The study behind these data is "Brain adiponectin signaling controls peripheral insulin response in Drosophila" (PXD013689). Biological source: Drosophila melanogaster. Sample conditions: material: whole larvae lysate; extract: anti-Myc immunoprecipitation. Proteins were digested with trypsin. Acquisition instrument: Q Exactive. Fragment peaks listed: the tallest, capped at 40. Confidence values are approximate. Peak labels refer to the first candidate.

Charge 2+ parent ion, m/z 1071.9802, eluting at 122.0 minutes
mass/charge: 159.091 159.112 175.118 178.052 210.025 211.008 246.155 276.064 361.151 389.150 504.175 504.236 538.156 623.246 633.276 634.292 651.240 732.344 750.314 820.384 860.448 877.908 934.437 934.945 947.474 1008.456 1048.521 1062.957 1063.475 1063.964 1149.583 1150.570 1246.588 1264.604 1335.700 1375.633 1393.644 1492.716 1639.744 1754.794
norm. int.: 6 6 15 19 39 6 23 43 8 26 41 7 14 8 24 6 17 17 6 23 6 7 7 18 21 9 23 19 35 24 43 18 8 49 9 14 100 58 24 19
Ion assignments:
175.118 y1 +R
246.155 y2 +A
504.236 y4 +EE
633.276 y5 +E
732.344 y6 +V
860.448 y7 +K
947.474 y8 +S
1048.521 y9 +T
1149.583 y10 +T
1264.604 y11 +D
1393.644 y12 +E
1492.716 y13 +V
820.384 y14 2+ +F
1754.794 y15 +D
877.908 y15 2+
934.437 y16 2+ +I
276.064 b2 +C[Carbamidomethyl]D
389.150 b3 +I
504.175 b4 +D
651.240 b5 +F
750.314 b6 +V
1639.744 b14
1246.588 y11-H2O
1375.633 y12-H2O
361.151 a3
623.246 a5
1062.957 precursor-H2O 2+
1063.475 precursor-NH3 2+
Putative IDs:
1. C[Carbamidomethyl]DIDFVEDTTSKVEEEAR: high, 99%
Mods: carbamidomethylation on C1 | Monoisotopic mass: 2141.9423 Da | Intensity explained: 80% | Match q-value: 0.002 | Protein match: IP13321p (Dmel\CG15784, Q9W4C1) | Residues: 27-44